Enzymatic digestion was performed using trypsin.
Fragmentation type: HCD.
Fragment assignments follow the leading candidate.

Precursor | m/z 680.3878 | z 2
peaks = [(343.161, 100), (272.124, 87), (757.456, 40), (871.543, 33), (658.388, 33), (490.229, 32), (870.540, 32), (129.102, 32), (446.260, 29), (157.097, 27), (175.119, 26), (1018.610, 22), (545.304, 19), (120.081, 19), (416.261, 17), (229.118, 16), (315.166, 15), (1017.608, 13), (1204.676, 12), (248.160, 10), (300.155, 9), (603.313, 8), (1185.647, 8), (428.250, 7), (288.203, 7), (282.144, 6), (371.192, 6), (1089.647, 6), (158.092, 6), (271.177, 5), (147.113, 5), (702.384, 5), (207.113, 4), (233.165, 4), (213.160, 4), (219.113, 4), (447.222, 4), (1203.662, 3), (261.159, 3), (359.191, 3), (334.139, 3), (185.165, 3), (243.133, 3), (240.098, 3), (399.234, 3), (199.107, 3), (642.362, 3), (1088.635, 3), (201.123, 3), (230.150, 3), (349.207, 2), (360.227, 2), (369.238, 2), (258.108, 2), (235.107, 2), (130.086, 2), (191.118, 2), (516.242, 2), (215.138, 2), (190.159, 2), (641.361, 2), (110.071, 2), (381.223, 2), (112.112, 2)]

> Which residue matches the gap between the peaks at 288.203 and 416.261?
The observed gap, 128.058, agrees with the residue mass of glutamine (Q), 128.059.

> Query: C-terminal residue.
Arginine [R].

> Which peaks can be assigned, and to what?
343.16 b3, 272.12 b2, 757.46 y6, 871.54 y7 iso1, 658.39 y5, 490.23 b4, 870.54 y7, 129.10 a1, 157.10 b1, 175.12 y1, 545.30 y4, 120.08 imm F, 416.26 y3, 315.17 a3, 1017.61 y8, 603.31 b5, 1185.65 b10, 288.20 y2, 371.19 int LEQ, 158.09 y1-NH3, 271.18 y2-NH3, 702.38 b6, 233.17 int FL-CO, 213.16 int LV, 219.11 int AF, 447.22 int DAFL, 1203.66 y10, 261.16 int FL, 334.14 int DAF, 185.17 int LV-CO, 243.13 int LE, 240.10 int EQ-H2O, 399.23 y3-NH3, 360.23 int FLV, 258.11 int EQ, 191.12 int AF-CO, 215.14 int LE-CO, 641.36 y5-NH3

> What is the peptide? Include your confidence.
[+43.0058]-LDAFLVLEQLR
Confidence: 0.99

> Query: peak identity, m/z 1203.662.
The peak at m/z 1203.662 comes from y10, that is, the last 10 residues (DAFLVLEQLR), charge 1+.

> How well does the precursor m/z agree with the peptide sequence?
With a calculated m/z of 680.3852, the error comes to +3.9 ppm.